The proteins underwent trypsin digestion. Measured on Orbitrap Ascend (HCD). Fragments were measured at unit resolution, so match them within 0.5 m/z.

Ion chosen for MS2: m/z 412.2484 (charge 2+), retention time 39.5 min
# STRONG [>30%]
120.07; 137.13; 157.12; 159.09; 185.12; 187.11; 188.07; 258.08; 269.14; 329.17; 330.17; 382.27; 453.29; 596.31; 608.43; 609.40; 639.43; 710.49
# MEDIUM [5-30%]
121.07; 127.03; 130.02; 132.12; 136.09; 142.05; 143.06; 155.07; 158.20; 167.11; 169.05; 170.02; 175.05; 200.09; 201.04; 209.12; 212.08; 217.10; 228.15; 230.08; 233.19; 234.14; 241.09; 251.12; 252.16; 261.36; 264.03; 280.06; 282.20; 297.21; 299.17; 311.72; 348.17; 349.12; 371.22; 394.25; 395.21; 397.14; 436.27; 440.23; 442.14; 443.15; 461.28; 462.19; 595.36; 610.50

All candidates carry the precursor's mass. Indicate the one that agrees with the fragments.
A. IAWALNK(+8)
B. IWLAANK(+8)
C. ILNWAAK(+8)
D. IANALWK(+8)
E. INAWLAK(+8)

Answer: A, IAWALNK(+8). Ion types: b and y; matched: 9 for A, 3 for B, 4 for C, 5 for D and 5 for E.

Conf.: very high
Annotation: 137.13 y1-H2O, 155.07 y1, 157.12 a2, 159.09 imm(W), 167.11 b2-H2O, 185.12 b2, 251.12 y2-H2O, 252.16 y2-NH3, 269.14 y2, 371.22 b3, 382.27 y3, 436.27 y4-NH3, 453.29 y4, 639.43 y5, 710.49 y6